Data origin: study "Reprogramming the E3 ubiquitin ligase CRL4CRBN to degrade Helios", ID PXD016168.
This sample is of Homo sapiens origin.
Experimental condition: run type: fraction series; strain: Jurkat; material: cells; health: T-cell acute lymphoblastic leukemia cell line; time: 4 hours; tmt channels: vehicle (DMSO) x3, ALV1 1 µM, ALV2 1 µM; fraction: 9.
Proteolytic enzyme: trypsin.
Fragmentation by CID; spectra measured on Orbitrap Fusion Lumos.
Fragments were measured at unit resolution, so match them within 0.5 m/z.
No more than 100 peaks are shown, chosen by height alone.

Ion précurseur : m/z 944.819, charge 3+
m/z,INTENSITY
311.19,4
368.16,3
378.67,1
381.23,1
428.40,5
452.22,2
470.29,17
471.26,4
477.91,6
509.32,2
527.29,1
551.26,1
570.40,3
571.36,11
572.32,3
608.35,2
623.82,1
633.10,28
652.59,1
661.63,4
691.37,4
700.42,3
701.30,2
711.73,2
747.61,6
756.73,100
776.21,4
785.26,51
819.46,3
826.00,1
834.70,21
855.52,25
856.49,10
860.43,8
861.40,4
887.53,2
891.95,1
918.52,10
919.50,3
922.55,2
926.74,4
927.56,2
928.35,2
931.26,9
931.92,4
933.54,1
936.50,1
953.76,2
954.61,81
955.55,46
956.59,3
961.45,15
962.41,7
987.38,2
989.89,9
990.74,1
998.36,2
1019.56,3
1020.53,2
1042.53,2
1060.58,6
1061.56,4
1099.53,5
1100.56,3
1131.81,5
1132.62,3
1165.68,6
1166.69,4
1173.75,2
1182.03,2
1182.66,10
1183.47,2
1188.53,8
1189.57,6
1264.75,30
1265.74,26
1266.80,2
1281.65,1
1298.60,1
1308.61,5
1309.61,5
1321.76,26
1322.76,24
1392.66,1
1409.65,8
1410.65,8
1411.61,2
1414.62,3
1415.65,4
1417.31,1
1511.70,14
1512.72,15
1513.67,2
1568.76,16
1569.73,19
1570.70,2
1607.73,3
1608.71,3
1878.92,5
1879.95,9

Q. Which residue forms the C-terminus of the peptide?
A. R = arginine.

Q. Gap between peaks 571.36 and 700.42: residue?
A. Difference 129.06, in line with glutamate (E) (residue mass 129.04).

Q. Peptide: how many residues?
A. 26 amino acid residues.

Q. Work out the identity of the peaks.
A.
470.29 → y4
571.36 → y5 +T
700.42 → y6 +E
860.43 → y7 +C[+57.0215]
961.45 → y8 +T
1060.58 → y9 +V
1188.53 → y11 +GA
1414.62 → y13 +PE
1511.70 → y14 +P
756.73 → y14^2
1568.76 → y15 +G
785.26 → y15^2
834.70 → y16^2 +V
1878.92 → y18 +PN
989.89 → y19^2 +V
570.40 → b4
855.52 → b7 +GEV
954.61 → b8 +V
1165.68 → b10 +PN
1264.75 → b11 +V
633.10 → b11^2
1321.76 → b12 +G
931.26 → y18-18^2
572.32 → y5 iso1
701.30 → y6 iso1
856.49 → b7 iso1
861.40 → y7 iso1
955.55 → b8 iso1
962.41 → y8 iso1
1061.56 → y9 iso1
1166.69 → b10 iso1
1189.57 → y11 iso1
1265.74 → b11 iso1
1322.76 → b12 iso1
1512.72 → y14 iso1
1569.73 → y15 iso1

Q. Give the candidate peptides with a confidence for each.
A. [+229.1629]-GPSVGEVVPNVGPPEGAVTC[+57.0215]ETPTPR
Chance of being right: 99%
Other possibilities: none in contention